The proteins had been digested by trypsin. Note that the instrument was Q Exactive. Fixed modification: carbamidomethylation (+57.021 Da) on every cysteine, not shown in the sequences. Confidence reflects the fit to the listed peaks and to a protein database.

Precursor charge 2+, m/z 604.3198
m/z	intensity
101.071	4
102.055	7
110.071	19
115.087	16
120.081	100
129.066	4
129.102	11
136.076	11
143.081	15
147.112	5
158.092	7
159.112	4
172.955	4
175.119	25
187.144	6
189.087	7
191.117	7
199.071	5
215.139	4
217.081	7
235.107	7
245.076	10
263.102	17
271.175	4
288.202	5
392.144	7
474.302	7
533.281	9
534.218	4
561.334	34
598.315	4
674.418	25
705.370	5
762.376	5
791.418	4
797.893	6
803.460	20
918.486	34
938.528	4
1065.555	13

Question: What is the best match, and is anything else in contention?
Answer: AAFDELSSVLR
ID confidence: very strong, 99%
Next best: nothing close

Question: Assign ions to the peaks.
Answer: 175.119 y(1), 288.202 y(2), 474.302 y(4), 561.334 y(5), 674.418 y(6), 803.460 y(7), 918.486 y(8), 1065.555 y(9), 533.281 y(9)²⁺, 143.081 b(2), 534.218 b(5), 158.092 y(1)-NH3, 271.175 y(2)-NH3, 115.087 a(2), 217.081 DE-CO internal, 235.107 FD-CO internal, 245.076 DE internal, 263.102 FD internal, 392.144 FDE internal, 102.055 E immonium, 120.081 F immonium

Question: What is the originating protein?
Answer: Bm7395 (Bm7395, A0A0H5S5E7), residues 132 to 142.

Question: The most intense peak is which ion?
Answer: The peak at m/z 120.081 is the ion F immonium, which here means the immonium ion of phenylalanine.

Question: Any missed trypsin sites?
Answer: No missed sites.

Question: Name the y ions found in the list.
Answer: y1, y2, y4, y5, y6, y7, y8 and y9.